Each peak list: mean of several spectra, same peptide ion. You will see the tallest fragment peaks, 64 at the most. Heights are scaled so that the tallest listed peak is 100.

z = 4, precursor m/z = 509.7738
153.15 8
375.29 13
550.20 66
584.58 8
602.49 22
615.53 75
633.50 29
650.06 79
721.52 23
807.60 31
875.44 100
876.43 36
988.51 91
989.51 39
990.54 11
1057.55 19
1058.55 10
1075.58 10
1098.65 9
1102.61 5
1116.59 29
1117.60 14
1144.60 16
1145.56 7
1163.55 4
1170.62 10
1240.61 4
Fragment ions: b9-H2O 2+ or b9-NH3 2+ at 550.20 | b5-NH3 at 584.58 | b10 2+ at 615.53 | y5 at 633.50 | b11-H2O 2+ at 650.06 | y7 or b14 2+ at 807.60 | b9-H2O at 1098.65 | b9 at 1116.59 | b9 iso1 at 1117.60
First choice: KLDMIREDDLSSLPYLK
Match confidence: 0.60

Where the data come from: The biological material was derived from Zea mays. Ions fragmented via HCD. MS2 resolution: low (0.5 m/z tolerance).